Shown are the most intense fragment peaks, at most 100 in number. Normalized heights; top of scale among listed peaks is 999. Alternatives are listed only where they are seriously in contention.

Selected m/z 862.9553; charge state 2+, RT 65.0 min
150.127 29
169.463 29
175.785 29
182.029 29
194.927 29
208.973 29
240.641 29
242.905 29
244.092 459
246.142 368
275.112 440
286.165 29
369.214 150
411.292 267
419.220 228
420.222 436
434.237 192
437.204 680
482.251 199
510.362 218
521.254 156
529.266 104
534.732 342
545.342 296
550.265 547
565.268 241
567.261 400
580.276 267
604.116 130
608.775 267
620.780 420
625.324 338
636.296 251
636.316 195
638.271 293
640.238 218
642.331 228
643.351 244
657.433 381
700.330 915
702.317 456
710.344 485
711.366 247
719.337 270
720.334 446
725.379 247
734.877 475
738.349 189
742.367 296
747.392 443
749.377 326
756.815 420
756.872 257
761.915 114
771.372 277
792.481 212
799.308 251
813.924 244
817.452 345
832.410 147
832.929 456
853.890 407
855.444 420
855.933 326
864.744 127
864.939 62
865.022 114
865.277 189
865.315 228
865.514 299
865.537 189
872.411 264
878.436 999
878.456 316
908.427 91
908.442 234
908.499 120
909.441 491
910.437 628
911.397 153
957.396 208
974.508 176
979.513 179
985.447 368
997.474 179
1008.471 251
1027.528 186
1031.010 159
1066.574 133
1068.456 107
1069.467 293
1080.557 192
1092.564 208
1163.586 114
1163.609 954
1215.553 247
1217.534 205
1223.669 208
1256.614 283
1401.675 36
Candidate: none found

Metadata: Source species: Homo sapiens. Sample details: material: esophagogastric junction tissue. The protein sample was treated with trypsin for digestion. Note that the instrument was autoflex.